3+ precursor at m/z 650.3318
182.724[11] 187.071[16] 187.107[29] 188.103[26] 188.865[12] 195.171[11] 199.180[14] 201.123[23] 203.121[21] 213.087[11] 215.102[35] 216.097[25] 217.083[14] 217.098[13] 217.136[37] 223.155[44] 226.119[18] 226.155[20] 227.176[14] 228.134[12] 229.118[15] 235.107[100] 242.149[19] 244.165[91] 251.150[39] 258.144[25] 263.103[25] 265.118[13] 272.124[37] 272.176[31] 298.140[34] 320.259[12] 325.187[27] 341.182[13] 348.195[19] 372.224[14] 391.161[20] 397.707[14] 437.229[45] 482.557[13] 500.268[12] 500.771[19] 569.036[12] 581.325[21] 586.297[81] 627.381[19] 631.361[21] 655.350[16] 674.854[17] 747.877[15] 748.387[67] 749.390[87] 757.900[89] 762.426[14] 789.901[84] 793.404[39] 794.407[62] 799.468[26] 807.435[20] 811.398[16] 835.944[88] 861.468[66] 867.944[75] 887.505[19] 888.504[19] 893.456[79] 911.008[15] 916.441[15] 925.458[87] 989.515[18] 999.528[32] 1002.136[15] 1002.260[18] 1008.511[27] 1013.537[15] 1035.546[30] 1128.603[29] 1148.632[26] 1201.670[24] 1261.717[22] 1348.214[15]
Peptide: VDGVTERPM(ox)WPMIVFR
Match confidence: fairly high
Monoisotopic mass: 1947.9699 Da | Mass error: +1.9 ppm | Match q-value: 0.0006 | Protein: Probable phosphoketolase (CT1524, Q8KCA0) | Position in protein: 270-285 | Taxon: Chlorobaculum tepidum | Measured neutral mass: 1947.974 Da | Order not shown by the fragments: T5-E6, R7-W10, P11-R16
Ions assigned:
a2	187.107
b2	215.102
b3	272.124
y10++	674.854
y12-CH4SO++	757.900
y6	762.426
y12++	789.901
y14-CH4SO++	835.944
y14++	867.944
y15-CH4SO++	893.456
y15++	925.458
y9-CH4SO	1128.603

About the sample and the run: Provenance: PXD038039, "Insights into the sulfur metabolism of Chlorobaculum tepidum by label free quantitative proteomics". The material is from Chlorobaculum tepidum TLS. The proteins underwent trypsin digestion. Precursor fragmentation: HCD.